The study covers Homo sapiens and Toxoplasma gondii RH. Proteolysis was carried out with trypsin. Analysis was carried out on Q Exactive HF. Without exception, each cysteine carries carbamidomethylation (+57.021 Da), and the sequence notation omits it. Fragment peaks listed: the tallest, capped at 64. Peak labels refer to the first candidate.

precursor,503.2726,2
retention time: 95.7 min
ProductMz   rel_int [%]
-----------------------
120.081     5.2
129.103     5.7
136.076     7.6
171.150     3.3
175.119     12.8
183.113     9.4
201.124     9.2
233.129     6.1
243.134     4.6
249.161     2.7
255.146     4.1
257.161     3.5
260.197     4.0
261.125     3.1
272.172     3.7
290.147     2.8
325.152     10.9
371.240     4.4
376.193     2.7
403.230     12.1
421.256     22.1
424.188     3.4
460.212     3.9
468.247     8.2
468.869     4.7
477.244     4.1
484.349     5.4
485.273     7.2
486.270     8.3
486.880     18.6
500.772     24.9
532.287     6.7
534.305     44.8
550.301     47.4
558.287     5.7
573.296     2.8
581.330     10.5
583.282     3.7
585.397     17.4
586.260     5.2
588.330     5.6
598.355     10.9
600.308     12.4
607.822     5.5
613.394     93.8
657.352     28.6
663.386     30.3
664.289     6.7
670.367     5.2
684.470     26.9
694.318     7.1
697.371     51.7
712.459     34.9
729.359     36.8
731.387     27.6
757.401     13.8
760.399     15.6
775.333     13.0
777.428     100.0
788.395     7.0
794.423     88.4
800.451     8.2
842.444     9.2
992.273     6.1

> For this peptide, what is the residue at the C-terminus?
Arginine, symbol R.

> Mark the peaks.
y1 = 175.119; y3 = 421.256; y4 = 550.301; y5 = 663.386; y6 = 777.428; y2-NH3 = 257.161; y4-H2O = 532.287; y6-NH3 = 760.399; b3-H2O = 325.152; a2 = 201.124; immonium F = 120.081

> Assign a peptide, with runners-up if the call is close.
EVNLEFVR (99%)

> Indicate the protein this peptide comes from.
FF domain protein (BN1205_101280, A0A125YYA9, Toxoplasma gondii), residues 810 to 817.

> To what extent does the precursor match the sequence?
The mass error is +1.5 ppm, as the calculated m/z is 503.2718.